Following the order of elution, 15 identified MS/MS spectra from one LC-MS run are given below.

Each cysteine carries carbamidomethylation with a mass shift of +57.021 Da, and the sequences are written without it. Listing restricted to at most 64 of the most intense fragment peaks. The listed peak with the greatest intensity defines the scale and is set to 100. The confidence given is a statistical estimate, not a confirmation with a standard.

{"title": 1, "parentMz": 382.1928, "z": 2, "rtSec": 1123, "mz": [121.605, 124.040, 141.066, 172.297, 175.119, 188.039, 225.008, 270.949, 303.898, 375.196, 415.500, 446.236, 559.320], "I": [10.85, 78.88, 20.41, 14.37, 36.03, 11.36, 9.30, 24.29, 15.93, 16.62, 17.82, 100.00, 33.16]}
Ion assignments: 141.066 [b2-CH4SO], 175.119 [y1], 375.196 [y3], 446.236 [y4], 559.320 [y5]
Sequence: GM(ox)LAAER, 99%
PTMs: oxidation on M2
Molecular formula: C30H54N10O11S
Matched intensity: 53%
Bond coverage: 4 of 6

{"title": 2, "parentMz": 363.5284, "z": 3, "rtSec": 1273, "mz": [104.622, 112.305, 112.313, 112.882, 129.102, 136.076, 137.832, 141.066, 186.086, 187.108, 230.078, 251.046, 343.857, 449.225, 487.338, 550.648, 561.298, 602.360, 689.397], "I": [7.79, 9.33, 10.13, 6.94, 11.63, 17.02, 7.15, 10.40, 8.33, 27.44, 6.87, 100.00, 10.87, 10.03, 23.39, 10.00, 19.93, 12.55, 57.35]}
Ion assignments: 129.102 [y1-H2O], 186.086 [b2], 487.338 [y4], 602.360 [y5], 689.397 [y6]
Sequence: ANDVSDAIRK, 90%
PTMs: none
Molecular formula: C44H77N15O17
Matched intensity: 31%
Bond coverage: 4 of 9

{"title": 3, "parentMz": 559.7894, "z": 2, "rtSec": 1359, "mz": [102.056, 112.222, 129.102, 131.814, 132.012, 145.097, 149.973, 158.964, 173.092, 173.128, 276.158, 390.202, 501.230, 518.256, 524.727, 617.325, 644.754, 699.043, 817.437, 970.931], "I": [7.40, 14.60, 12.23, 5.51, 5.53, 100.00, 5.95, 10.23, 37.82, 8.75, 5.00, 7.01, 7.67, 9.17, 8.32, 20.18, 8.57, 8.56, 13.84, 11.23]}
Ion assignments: 102.056 [Imm-E], 129.102 [y1-H2O], 145.097 [a2], 173.092 [b2], 276.158 [y2], 390.202 [y3], 501.230 [y4-NH3], 518.256 [y4], 617.325 [y5], 817.437 [y7]
Sequence: TAESIVQNEK, 99%
PTMs: none
Molecular formula: C46H79N13O19
Matched intensity: 72%
Bond coverage: 6 of 9

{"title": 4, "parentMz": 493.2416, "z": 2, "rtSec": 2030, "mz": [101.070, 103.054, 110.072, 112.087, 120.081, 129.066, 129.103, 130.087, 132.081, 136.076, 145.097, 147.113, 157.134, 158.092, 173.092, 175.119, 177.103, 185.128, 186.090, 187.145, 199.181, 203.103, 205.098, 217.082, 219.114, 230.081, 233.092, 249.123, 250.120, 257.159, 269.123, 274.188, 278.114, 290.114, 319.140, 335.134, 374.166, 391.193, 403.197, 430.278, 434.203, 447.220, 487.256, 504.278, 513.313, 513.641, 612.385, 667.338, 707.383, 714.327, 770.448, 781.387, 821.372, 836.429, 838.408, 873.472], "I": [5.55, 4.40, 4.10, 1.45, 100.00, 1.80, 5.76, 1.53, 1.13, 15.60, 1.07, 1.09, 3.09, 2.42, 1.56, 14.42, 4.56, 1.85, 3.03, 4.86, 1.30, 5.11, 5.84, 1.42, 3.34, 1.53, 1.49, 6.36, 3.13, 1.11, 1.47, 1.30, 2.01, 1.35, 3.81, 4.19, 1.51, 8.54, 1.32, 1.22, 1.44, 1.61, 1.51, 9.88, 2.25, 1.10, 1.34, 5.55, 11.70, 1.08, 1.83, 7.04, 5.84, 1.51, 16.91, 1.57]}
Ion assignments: 112.087 [Imm-R-NH3], 120.081 [Imm-F], 136.076 [Imm-Y], 158.092 [y1-NH3], 175.119 [y1], 177.103 [a2], 205.098 [b2], 217.082 [int SE], 250.120 [int NY-CO], 278.114 [int NY], 319.140 [b3], 335.134 [int GNY], 374.166 [y3-NH3], 391.193 [y3], 487.256 [y4-NH3], 504.278 [y4], 667.338 [y5], 781.387 [y6], 821.372 [y7-NH3], 838.408 [y7]
Sequence: FGNYLSER, 99%
PTMs: none
Molecular formula: C44H64N12O14
Matched intensity: 70%
Bond coverage: 6 of 7

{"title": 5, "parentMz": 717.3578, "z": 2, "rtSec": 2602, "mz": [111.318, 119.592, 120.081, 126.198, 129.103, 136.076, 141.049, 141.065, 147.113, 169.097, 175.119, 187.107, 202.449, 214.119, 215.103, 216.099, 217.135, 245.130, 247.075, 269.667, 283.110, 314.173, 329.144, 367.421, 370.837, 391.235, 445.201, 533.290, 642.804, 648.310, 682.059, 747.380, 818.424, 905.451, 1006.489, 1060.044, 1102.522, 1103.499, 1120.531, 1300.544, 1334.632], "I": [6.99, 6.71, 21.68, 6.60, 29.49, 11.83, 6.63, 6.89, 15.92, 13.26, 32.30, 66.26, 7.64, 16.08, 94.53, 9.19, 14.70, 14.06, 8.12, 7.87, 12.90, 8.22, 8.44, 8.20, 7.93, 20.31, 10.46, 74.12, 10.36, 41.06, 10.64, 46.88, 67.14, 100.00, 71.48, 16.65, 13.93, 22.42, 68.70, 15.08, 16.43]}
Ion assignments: 175.119 [y1], 187.107 [a2], 214.119 [int VN], 215.103 [b2], 216.099 [int NT], 217.135 [int MI-CO], 245.130 [int MI], 247.075 [int DM], 314.173 [b3], 329.144 [int DVN], 533.290 [y4], 648.310 [y5], 747.380 [y6], 818.424 [y7], 905.451 [y8], 1006.489 [y9], 1102.522 [y10-H2O], 1103.499 [y10-NH3], 1120.531 [y10], 1334.632 [y12]
Sequence: VDVNTSAVDMINR, 99%
PTMs: none
Molecular formula: C58H100N18O22S
Matched intensity: 76%
Bond coverage: 10 of 12

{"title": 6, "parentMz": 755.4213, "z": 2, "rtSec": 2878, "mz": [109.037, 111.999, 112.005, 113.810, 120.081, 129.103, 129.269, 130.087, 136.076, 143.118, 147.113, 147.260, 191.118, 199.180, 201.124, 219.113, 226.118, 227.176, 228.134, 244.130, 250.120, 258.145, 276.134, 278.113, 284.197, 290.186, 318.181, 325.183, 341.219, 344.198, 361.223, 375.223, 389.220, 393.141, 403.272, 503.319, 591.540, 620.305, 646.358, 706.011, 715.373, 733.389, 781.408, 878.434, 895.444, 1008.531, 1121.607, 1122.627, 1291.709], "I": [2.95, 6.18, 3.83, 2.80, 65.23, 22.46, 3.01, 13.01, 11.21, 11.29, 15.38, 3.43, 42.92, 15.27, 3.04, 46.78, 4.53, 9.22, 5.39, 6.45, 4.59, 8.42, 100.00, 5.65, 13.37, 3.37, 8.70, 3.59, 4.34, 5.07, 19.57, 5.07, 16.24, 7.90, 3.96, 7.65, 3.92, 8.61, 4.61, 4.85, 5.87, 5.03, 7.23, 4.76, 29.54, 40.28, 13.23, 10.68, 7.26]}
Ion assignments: 120.081 [Imm-F], 129.103 [y1-H2O], 130.087 [y1-NH3], 136.076 [Imm-Y], 147.113 [y1], 191.118 [a2], 199.180 [int LI-CO], 219.113 [b2], 227.176 [int LI], 228.134 [int IN], 244.130 [int DK], 250.120 [int NY-CO], 258.145 [y2-H2O], 276.134 [b3], 278.113 [int NY], 284.197 [int GLI], 318.181 [int FGL], 341.219 [int IIN], 361.223 [a4], 375.223 [y3], 389.220 [b4], 393.141 [int NYD], 503.319 [y4], 646.358 [y11^2], 781.408 [y6], 878.434 [y7-NH3], 895.444 [y7], 1008.531 [y8], 1121.607 [y9], 1291.709 [y11]
Sequence: AFGLIINYDKVEK, 99%
PTMs: none
Molecular formula: C71H112N16O20
Matched intensity: 85%
Bond coverage: 9 of 12

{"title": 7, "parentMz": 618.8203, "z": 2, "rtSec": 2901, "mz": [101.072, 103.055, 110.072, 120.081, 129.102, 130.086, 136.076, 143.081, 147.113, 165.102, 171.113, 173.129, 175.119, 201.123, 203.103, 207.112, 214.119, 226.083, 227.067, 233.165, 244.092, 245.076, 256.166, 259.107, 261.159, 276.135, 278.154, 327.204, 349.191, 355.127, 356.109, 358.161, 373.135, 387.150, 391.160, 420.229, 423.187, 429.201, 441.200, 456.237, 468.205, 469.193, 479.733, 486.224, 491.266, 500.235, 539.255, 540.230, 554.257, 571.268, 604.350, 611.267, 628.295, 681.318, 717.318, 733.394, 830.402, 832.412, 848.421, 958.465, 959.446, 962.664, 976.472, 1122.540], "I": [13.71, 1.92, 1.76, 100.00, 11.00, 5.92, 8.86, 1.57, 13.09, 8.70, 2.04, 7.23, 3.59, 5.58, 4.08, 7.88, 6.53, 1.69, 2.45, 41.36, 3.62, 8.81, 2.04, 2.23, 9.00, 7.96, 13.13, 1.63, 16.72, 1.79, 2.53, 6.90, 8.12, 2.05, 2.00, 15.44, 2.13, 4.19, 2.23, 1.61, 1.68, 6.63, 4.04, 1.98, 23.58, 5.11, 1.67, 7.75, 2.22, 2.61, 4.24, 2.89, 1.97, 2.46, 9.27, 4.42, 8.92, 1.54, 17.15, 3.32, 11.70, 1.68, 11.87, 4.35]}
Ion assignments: 101.072 [Imm-Q], 120.081 [Imm-F], 129.102 [y1-H2O], 130.086 [y1-NH3], 143.081 [int AA], 147.113 [y1], 214.119 [int AAA], 227.067 [int DE-H2O], 233.165 [a2], 244.092 [int QD], 245.076 [int DE], 256.166 [int IAA], 261.159 [b2], 276.135 [int FQ], 278.154 [y2], 327.204 [int IAAA], 349.191 [y3], 355.127 [int QDE-H2O], 358.161 [int DEI], 373.135 [int QDE], 391.160 [int FQD], 420.229 [y4], 429.201 [int DEIA], 479.733 [y9-H2O^2], 486.224 [int QDEI], 491.266 [y5], 604.350 [y6], 733.394 [y7], 830.402 [y8-H2O], 848.421 [y8], 958.465 [y9-H2O], 959.446 [y9-NH3], 976.472 [y9]
Sequence: IFQDEIAAAMK, 99%
PTMs: none
Molecular formula: C55H89N13O17S
Matched intensity: 77%
Bond coverage: 9 of 10

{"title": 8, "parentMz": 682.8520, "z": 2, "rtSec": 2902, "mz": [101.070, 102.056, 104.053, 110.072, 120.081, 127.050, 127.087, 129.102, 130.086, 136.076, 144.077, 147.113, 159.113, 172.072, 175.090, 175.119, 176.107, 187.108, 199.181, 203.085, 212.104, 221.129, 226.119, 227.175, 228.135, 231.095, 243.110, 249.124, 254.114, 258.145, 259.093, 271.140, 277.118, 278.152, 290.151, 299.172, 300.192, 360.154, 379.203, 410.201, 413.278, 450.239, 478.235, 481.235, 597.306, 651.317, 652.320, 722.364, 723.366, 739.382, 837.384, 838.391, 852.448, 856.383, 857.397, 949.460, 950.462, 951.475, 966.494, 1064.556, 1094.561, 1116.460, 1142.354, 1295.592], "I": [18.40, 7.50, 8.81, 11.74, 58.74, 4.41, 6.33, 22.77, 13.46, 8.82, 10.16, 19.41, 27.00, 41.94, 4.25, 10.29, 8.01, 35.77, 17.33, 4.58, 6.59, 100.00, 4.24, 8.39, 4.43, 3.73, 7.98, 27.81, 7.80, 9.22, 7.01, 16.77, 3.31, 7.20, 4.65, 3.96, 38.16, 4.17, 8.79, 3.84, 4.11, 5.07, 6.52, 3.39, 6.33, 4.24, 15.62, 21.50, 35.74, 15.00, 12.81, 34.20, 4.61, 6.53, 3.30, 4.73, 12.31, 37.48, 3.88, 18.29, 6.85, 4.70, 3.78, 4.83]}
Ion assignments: 101.070 [Imm-Q], 104.053 [Imm-M], 120.081 [Imm-F], 129.102 [y1-H2O], 130.086 [y1-NH3], 144.077 [a2], 147.113 [y1], 172.072 [b2], 254.114 [b3-NH3], 271.140 [b3], 278.152 [y2], 290.151 [int AAF], 299.172 [int NIA], 379.203 [y3], 450.239 [y4], 597.306 [y5], 651.317 [y6-NH3], 739.382 [y7], 1094.561 [y10]
Sequence: NGVQNIAAFATMK, 99%
PTMs: none
Molecular formula: C59H97N17O18S
Matched intensity: 31%
Bond coverage: 8 of 12

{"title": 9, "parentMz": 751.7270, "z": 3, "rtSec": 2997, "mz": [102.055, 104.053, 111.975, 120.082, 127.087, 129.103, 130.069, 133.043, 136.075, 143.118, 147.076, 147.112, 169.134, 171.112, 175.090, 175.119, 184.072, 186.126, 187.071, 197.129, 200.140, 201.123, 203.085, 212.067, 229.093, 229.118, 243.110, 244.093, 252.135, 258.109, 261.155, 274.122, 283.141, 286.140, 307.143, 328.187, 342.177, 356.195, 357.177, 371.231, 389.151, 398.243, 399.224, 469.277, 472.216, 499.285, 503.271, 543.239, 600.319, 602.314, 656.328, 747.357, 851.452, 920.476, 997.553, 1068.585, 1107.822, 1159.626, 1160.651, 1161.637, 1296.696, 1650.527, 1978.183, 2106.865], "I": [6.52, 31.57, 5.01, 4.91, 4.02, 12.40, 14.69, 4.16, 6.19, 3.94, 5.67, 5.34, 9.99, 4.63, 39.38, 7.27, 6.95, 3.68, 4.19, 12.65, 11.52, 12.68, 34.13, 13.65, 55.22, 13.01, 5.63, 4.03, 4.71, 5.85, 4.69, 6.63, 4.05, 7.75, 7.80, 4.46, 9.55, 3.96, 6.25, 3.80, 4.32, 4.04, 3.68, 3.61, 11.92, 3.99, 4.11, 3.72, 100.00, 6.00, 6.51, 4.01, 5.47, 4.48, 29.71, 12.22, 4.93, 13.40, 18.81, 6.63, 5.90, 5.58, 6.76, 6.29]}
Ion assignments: 102.055 [Imm-E], 104.053 [Imm-M], 129.103 [y1-H2O], 133.043 [Imm-C(cam)], 143.118 [int GL-CO], 147.112 [y1], 169.134 [int PV-CO], 171.112 [int GL], 175.090 [a2], 187.071 [int AD], 197.129 [int PV], 200.140 [int AK], 201.123 [int LD-CO], 203.085 [b2], 229.118 [int LD], 244.093 [int DAG], 252.135 [y4^2], 258.109 [int AAD], 274.122 [b3], 286.140 [int GLD], 307.143 [y2], 328.187 [int DLV], 356.195 [y6-NH3^2], 357.177 [int DAGL], 389.151 [b4], 398.243 [int PTAK], 399.224 [int GLDL], 499.285 [y9^2], 503.271 [y4], 600.319 [y5], 997.553 [y9], 1068.585 [y10], 1296.696 [y12]
Sequence: MAADAGLDLVEVAPTAKPPVCK, 90%
PTMs: only the fixed ones
Molecular formula: C98H165N25O31S2
Matched intensity: 62%
Bond coverage: 10 of 21

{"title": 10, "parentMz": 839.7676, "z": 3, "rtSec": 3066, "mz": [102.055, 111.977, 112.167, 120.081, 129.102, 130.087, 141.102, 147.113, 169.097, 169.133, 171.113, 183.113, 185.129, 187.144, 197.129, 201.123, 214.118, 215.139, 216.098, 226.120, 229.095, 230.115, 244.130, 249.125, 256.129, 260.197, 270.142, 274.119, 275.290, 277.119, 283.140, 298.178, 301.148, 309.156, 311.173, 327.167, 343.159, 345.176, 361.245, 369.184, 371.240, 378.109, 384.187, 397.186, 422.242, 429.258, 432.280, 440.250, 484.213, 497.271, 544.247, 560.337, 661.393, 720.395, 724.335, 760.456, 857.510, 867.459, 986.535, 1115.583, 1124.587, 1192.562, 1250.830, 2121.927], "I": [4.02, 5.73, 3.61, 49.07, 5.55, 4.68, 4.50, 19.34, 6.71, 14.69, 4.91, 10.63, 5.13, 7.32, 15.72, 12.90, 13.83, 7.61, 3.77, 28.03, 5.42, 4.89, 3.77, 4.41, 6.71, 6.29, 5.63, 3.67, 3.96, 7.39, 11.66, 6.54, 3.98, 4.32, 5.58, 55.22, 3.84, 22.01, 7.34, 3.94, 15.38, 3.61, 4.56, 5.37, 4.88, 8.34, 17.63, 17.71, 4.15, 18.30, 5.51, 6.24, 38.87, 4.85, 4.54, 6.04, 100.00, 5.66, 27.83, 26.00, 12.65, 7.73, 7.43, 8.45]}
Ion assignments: 102.055 [Imm-E], 120.081 [Imm-F], 129.102 [y1-H2O], 130.087 [y1-NH3], 141.102 [int PA-CO], 147.113 [y1], 169.097 [int PA], 169.133 [int PV-CO], 171.113 [int IG], 183.113 [int VT-H2O], 187.144 [int TI-CO], 197.129 [int PV], 201.123 [int VT], 215.139 [int TI], 216.098 [int GGT], 226.120 [b3-H2O], 229.095 [int GGN], 230.115 [int TQ], 244.130 [b3], 249.125 [int FE-CO], 256.129 [int SPA], 260.197 [y2], 277.119 [int FE], 283.140 [int PAGG], 298.178 [int PVT], 301.148 [int TQA], 327.167 [b4-H2O], 345.176 [b4], 361.245 [y3], 429.258 [y8^2], 432.280 [y4], 440.250 [b5-H2O], 497.271 [b6-H2O], 544.247 [int PAGGNF], 560.337 [y5], 661.393 [y6], 760.456 [y7], 857.510 [y8], 1115.583 [y10]
Sequence: GSVTIGGTVSPAGGNFEEPVTQATLK, 90%
PTMs: none
Molecular formula: C109H177N29O39
Matched intensity: 77%
Bond coverage: 11 of 25

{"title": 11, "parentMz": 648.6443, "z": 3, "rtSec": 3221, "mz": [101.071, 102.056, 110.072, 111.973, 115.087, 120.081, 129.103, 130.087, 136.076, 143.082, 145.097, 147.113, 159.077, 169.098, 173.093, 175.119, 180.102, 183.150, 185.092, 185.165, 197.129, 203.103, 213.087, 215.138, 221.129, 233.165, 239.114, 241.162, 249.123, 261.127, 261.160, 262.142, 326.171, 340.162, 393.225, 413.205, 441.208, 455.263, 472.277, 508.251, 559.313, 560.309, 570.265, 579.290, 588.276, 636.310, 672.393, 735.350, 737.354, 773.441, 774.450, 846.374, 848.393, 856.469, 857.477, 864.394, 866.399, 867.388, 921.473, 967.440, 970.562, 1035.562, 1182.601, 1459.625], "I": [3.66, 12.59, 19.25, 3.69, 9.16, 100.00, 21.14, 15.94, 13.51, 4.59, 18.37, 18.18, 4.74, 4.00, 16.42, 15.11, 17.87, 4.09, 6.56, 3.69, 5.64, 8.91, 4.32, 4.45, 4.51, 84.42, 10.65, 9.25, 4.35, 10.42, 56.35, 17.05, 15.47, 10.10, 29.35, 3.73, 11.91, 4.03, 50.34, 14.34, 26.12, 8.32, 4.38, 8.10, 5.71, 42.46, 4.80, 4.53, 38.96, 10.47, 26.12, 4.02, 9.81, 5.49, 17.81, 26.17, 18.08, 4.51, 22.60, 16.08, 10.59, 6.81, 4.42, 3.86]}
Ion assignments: 102.056 [Imm-E], 110.072 [Imm-H], 120.081 [Imm-F], 175.119 [y1], 185.092 [b2-H2O], 203.103 [b2], 340.162 [b3], 393.225 [y3], 441.208 [b4], 508.251 [y4], 570.265 [b5-H2O], 579.290 [y5], 588.276 [b5], 636.310 [y6], 735.350 [b6], 737.354 [y7], 846.374 [b7-H2O], 848.393 [y8-H2O], 864.394 [b7], 866.399 [y8], 967.440 [y9]
Sequence: TTHTFFELTETGADFAR, 99%
PTMs: none
Molecular formula: C87H126N22O29
Matched intensity: 41%
Bond coverage: 14 of 16
Probable second peptide in the scan: IFIM(ox)TLSPIDK, charge 2, m/z 647.36; its peaks: 147.113 [y1], 261.160 [b2], 262.142 [y2], 472.277 [y4], 559.313 [y5], 672.393 [y6], 773.441 [y7]

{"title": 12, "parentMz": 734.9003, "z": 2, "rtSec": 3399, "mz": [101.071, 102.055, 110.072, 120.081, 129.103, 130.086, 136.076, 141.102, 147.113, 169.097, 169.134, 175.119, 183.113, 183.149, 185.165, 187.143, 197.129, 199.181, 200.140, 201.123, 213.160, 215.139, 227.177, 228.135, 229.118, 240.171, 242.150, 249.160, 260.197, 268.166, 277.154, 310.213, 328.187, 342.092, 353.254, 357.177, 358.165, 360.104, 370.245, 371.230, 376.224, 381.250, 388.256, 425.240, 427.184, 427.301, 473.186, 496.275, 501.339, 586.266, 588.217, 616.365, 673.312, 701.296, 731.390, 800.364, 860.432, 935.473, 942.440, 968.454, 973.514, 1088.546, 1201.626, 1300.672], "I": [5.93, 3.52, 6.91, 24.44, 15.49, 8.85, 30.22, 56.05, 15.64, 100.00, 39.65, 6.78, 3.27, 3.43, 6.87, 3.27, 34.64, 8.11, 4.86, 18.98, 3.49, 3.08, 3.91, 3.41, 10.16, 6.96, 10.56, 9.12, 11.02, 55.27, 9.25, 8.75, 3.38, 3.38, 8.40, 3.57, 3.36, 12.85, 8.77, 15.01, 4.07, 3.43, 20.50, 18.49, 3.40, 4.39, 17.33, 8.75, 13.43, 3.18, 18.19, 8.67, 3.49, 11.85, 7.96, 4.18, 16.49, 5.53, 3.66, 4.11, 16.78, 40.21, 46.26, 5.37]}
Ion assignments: 101.071 [Imm-Q], 102.055 [Imm-E], 129.103 [y1-H2O], 130.086 [y1-NH3], 141.102 [a2], 147.113 [y1], 169.097 [b2], 169.134 [int PV-CO], 185.165 [int VI-CO], 197.129 [int PV], 201.123 [int ID-CO], 213.160 [int VI], 229.118 [int ID], 240.171 [a3], 242.150 [int IQ], 260.197 [y2], 268.166 [b3], 310.213 [int PVI], 328.187 [int VID], 342.092 [int EDD-H2O], 353.254 [a4], 357.177 [int DIQ], 360.104 [int EDD], 370.245 [y3-H2O], 371.230 [y3-NH3], 381.250 [b4], 388.256 [y3], 425.240 [int PVID], 473.186 [int DIED], 496.275 [b5], 501.339 [y4], 616.365 [y5], 731.390 [y6], 860.432 [y7], 968.454 [b9], 973.514 [y8], 1088.546 [y9], 1201.626 [y10]
Sequence: APVIDIEDDIQLK, 99%
PTMs: none
Molecular formula: C65H109N15O23
Matched intensity: 78%
Bond coverage: 11 of 12

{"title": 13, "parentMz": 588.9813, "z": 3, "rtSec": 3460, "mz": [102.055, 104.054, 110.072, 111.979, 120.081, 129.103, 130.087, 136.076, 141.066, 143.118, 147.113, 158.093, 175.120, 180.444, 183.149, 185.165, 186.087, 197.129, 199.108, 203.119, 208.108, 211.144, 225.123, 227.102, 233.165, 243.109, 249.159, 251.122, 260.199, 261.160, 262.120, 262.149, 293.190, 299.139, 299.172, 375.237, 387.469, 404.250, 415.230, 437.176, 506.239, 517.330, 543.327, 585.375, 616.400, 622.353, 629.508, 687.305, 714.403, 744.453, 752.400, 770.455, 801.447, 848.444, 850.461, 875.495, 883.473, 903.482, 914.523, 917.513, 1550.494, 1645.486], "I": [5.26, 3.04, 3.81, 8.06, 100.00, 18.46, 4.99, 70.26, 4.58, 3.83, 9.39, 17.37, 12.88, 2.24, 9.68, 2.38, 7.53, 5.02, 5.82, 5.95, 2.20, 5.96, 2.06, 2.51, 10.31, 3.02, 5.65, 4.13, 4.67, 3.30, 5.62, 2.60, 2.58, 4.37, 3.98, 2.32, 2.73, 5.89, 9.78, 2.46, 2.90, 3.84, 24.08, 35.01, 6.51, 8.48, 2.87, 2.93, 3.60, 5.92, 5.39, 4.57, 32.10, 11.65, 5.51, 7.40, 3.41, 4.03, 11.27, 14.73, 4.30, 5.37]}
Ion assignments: 102.055 [Imm-E], 120.081 [Imm-F], 136.076 [Imm-Y], 158.093 [a2], 175.120 [y1], 183.149 [int PI-CO], 186.087 [b2], 199.108 [int EP-CO], 211.144 [int PI], 227.102 [int EP], 233.165 [int FI-CO], 243.109 [int AGN], 261.160 [int FI], 262.149 [y2], 293.190 [y5^2], 299.172 [b3], 375.237 [y3], 585.375 [y5], 687.305 [b7-NH3], 714.403 [y6], 801.447 [y7], 914.523 [y8]
Sequence: NALAGNYFISEPIISR, 99%
PTMs: none
Molecular formula: C80H125N21O24
Matched intensity: 59%
Bond coverage: 9 of 15

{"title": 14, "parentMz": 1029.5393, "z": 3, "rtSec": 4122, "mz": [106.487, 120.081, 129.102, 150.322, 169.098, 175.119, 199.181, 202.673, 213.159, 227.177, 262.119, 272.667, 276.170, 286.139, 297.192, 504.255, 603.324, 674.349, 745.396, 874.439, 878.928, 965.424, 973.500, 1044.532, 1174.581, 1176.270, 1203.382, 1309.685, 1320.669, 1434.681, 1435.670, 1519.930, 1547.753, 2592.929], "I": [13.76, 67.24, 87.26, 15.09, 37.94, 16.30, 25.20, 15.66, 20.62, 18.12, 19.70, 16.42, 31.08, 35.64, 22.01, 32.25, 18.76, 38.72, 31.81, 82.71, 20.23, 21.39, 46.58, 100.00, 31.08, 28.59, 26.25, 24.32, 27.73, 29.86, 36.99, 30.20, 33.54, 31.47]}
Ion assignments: 120.081 [Imm-F], 169.098 [int PA], 175.119 [y1], 199.181 [int LI-CO], 213.159 [int VI], 227.177 [int LI], 262.119 [int NF], 276.170 [b2], 297.192 [int KPA], 504.255 [y5], 603.324 [y6], 674.349 [y7], 745.396 [y8], 874.439 [y9], 973.500 [y10], 1044.532 [y11], 1320.669 [y13], 1434.681 [y14], 1547.753 [y15]
Sequence: FKPAVIDVQQDNALINFEAVEAAVQSGGR, 90%
PTMs: none
Molecular formula: C136H216N38O44
Matched intensity: 62%
Bond coverage: 12 of 28

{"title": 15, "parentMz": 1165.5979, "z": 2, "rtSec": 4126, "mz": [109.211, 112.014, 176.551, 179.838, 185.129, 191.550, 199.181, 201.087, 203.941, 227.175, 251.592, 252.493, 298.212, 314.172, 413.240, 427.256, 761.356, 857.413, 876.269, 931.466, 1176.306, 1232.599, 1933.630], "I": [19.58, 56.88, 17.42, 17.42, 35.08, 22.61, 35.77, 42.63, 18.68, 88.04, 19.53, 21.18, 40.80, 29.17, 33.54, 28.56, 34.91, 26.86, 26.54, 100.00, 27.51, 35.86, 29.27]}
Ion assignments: 185.129 [int LA], 199.181 [a2], 201.087 [int AE], 227.175 [b2], 298.212 [b3], 427.256 [b4], 761.356 [y6], 857.413 [b8], 931.466 [y8], 1232.599 [y11]
Sequence: ILAEVSEDLGAAMVGINEEEIK, 90%
PTMs: none
Molecular formula: C100H168N24O37S
Matched intensity: 58%
Bond coverage: 7 of 21

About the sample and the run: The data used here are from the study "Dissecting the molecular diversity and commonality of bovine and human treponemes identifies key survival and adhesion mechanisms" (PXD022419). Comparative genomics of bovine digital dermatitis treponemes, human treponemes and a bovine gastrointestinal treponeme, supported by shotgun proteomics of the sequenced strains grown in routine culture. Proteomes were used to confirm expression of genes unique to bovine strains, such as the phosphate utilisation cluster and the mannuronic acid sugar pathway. The sample: organism: Treponema pedis; material: cell pellet. The protein sample was treated with trypsin for digestion. Instrument for these spectra: Q Exactive.